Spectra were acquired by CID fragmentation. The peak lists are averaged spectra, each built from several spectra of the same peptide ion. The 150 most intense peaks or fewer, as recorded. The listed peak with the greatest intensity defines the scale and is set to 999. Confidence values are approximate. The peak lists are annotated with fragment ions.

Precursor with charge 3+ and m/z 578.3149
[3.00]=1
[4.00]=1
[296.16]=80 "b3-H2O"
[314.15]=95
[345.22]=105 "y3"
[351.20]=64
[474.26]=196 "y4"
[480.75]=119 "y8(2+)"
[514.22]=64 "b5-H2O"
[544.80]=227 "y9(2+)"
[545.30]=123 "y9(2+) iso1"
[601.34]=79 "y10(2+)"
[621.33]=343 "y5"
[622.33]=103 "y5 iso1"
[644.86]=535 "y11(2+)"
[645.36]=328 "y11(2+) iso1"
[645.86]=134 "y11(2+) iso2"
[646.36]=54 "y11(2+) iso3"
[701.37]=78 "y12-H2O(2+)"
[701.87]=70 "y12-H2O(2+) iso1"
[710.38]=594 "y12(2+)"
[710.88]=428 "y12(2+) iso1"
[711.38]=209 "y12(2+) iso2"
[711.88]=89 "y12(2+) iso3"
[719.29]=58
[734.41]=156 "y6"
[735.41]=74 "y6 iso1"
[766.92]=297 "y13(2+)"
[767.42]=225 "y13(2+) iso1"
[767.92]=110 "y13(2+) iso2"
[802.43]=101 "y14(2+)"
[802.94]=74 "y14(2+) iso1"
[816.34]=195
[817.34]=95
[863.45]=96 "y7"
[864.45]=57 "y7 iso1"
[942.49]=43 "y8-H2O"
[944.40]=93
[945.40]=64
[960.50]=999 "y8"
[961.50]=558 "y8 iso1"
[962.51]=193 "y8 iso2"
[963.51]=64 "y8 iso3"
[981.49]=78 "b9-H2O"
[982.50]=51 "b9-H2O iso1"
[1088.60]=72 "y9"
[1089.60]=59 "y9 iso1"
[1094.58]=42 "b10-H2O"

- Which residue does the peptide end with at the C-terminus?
  R (arginine).

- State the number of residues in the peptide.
  The peptide has 15 residues.

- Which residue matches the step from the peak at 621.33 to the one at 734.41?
  With a residue mass of 113.08, leucine or isoleucine (L/I) matches the gap of 113.08.

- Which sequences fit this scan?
  EALMSLKPELFEGLR
Match probability: 99%